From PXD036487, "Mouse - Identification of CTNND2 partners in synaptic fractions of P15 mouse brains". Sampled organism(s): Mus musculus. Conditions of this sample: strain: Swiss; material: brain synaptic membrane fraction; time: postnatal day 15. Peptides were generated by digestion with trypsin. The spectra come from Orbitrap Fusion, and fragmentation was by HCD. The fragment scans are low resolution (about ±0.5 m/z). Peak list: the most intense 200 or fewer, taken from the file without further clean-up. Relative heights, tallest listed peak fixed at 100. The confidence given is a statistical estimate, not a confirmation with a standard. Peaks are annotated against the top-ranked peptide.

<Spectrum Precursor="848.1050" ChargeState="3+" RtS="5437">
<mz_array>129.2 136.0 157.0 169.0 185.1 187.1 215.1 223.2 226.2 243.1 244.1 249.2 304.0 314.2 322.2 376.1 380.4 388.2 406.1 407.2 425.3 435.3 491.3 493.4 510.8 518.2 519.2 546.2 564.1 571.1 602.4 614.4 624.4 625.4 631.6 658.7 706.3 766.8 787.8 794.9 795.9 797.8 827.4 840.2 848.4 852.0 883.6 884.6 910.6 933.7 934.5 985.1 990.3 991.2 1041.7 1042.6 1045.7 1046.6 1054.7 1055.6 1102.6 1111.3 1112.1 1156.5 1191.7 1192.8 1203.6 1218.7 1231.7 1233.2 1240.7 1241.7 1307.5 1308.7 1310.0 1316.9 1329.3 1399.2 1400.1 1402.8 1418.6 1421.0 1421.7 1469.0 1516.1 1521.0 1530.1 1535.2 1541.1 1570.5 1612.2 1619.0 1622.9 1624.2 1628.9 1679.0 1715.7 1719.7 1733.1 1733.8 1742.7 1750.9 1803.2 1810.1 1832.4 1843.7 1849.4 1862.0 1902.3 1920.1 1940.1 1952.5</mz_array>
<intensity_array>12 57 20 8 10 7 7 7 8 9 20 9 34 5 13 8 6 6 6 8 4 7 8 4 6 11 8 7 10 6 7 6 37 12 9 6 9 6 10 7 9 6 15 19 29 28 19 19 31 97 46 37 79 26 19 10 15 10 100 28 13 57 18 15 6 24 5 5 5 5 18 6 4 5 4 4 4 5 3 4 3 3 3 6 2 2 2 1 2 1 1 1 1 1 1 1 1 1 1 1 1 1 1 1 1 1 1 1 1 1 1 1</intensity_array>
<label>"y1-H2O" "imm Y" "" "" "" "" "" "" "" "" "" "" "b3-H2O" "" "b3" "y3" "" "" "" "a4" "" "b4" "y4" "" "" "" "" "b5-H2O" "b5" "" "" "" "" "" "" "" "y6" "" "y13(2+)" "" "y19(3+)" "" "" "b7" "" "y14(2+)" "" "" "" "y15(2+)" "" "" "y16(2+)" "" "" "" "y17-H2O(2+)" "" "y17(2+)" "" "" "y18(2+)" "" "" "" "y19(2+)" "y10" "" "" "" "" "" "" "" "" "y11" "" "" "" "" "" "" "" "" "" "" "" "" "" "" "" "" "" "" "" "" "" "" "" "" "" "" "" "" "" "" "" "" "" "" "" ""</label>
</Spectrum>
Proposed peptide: ASYLEIYQEEIRDLLSKDQTK, 0.99
Molecular formula: C112H180N28O39
Calculated monoisotopic mass: 2541.2962 Da
Precursor error: -1.2 ppm
Matched intensity: 47%
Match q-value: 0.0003
Protein match: Kinesin-like protein KIF3B (Kif3b, Q61771)
Species: Mus musculus
Neutral mass: 2541.293 Da
Order taken from the database: A1-S2, R12-L15, S16-K17, Q19-K21